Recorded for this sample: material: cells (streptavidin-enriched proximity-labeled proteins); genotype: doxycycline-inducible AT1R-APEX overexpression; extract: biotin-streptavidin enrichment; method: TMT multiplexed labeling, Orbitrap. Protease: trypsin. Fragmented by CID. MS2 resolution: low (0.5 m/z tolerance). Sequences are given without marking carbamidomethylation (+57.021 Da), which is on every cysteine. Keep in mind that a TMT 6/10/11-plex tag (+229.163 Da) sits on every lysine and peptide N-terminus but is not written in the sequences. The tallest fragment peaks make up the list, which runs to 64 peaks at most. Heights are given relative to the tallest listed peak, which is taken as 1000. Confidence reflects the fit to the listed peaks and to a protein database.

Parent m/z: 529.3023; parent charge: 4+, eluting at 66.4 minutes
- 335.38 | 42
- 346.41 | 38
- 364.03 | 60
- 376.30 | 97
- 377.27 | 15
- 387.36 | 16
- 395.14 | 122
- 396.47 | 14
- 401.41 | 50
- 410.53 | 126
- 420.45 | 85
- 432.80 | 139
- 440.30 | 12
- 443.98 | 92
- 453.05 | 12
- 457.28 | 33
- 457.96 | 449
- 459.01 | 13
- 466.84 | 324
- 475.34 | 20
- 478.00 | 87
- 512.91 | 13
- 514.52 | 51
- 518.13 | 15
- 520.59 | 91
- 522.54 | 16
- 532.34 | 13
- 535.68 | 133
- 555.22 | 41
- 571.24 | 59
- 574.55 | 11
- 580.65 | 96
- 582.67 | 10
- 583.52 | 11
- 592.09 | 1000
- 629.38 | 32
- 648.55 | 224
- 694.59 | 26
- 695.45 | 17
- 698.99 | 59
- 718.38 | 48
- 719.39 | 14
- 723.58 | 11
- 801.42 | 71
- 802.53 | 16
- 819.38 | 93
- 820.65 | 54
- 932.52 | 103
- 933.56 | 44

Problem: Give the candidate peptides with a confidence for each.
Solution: PIDYTILDDIGHGVK
Estimated probability: 99%
Next best: n/a

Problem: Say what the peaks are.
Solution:
- y9^2, 592.09
- y10^2, 648.55
- y10^3, 432.80
- y8^2, 535.68
- y9^3, 395.14
- b6, 932.52
- y1, 376.30
- b8^2, 580.65
- b5, 819.38
- y12^3, 520.59
- y7^2, 478.00
- y6^2, 420.45
- b5-H2O, 801.42
- y11^2, 698.99
- b13^2, 820.65
- b4, 718.38
- b6 isotope, 933.56
- y4^2, 335.38
- b3, 555.22
- y2-H2O, 457.28
- b9-H2O^2, 629.38
- b5-H2O isotope, 802.53
- y1 isotope, 377.27
- b4 isotope, 719.39

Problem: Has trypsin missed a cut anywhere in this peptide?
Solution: None present.